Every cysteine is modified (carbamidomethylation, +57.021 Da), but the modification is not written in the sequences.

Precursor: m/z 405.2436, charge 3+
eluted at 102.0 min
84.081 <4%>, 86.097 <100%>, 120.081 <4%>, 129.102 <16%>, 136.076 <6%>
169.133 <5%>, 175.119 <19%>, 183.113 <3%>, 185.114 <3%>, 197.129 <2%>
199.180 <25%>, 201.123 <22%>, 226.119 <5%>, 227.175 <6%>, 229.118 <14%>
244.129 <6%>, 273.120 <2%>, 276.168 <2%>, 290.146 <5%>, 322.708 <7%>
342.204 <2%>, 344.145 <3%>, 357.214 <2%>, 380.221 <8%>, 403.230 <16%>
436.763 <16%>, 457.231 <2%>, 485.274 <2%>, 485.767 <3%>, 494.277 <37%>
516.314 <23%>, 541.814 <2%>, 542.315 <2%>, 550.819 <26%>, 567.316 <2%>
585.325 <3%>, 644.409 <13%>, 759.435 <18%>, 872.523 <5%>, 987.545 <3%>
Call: ILDLDKLLDR
Match confidence: 0.99
Other candidates: none
Modifications: none
Intensity explained: 89%
Backbone bonds with an ion: 9 of 9
Precursor neutral mass: 1212.709 Da
Fragment assignments:
  175.119 y1
  290.146 y2
  403.230 y3
  516.314 y4
  644.409 y5
  322.708 y5++
  759.435 y6
  380.221 y6++
  872.523 y7
  436.763 y7++
  987.545 y8
  494.277 y8++
  550.819 y9++
  227.175 b2
  342.204 b3
  273.120 y2-NH3
  485.274 y8-H2O++
  485.767 y8-NH3++
  541.814 y9-H2O++
  199.180 a2
  201.123 int(LD-CO)
  229.118 int(LD)
  244.129 int(DK)
  344.145 int(DLD)
  357.214 int(LDK)
  457.231 int(LDLD)
  84.081 immonium K-NH3
  86.097 immonium L/I
  542.315 y9-H2O++ isotope

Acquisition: The digest was prepared with trypsin.